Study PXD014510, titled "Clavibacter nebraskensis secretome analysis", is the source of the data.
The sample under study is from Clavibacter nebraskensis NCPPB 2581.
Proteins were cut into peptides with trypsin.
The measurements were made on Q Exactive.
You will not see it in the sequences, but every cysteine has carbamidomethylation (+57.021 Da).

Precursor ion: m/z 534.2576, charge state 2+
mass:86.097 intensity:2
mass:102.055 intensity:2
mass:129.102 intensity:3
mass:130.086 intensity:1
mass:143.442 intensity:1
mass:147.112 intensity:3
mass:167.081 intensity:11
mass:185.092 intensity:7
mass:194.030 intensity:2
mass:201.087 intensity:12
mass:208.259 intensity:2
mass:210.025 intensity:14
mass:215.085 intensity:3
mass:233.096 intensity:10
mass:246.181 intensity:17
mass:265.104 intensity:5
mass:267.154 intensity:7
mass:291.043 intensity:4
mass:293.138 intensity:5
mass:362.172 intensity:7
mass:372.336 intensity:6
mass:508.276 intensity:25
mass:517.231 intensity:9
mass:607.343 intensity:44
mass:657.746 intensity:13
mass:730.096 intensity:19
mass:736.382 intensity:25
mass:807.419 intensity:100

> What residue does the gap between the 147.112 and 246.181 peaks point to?
The peaks are 99.069 apart, matching valine (V) with residue mass 99.068.

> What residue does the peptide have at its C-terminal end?
Lysine [K].

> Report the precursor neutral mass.
1066.501 Da, from (m/z − 1.00728) × 2.

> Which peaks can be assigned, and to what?
807.42: y7, 607.34: y5, 508.28: y4, 736.38: y6, 246.18: y2, 201.09: internal AE, 233.10: a2, 362.17: internal VFD, 129.10: y1-H2O, 147.11: y1, 102.06: a1, 130.09: y1-NH3

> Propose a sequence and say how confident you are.
- EMAEVFDVK (prob. 0.99)

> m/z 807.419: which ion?
m/z 807.419 is y7: the last 7 residues (AEVFDVK), charge 1+.

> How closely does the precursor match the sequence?
Calc. m/z 534.2575, error +0.1 ppm.